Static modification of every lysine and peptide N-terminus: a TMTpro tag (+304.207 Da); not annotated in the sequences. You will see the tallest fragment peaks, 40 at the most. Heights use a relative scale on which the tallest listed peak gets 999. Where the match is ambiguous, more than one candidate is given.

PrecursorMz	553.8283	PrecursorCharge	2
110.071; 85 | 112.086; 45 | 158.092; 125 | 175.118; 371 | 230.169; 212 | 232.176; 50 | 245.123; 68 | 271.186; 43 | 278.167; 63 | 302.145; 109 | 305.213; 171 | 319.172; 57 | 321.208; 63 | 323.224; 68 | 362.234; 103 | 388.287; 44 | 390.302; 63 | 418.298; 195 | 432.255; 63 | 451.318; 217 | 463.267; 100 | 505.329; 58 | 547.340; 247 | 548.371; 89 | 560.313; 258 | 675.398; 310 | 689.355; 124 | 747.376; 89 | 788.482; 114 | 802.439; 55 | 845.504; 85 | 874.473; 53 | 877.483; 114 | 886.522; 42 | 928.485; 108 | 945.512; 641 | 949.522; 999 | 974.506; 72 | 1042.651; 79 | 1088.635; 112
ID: LEQLGSR
Certainty: almost certain
Close rivals: none in contention
Modified residues: only the fixed ones
Calculated monoisotopic mass: 1105.6416 Da
Mass error: +0.4 ppm
Cleavages seen: 6 of 6
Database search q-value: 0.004
From protein: Alpha-1,2-mannosyltransferase ALG9 (Alg9, Q8VDI9)
Species: Mus musculus
Fragment matches: 175.118 y1; 675.398 b3; 560.313 y5; 547.340 b2; 418.298 b1; 305.213 whole tag; 158.092 y1-17; 689.355 y6; 788.482 b4; 302.145 y3-17; 845.504 b5; 245.123 y2-17; 390.302 a1; 432.255 y4; 319.172 y3; 112.086 imm. R-17

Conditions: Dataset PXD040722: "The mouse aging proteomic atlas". Sample species: Mus musculus. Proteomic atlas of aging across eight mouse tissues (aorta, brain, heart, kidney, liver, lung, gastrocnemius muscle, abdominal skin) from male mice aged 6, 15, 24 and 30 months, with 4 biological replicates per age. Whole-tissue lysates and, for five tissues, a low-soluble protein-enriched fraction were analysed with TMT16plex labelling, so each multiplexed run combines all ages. Recorded for this sample: strain: C57BL/6J; genotype: wild type; mixed in run: ages 6, 15, 24 and 30 months. The digesting enzyme was trypsin. Tandem mass spectra were obtained on Orbitrap Fusion Lumos.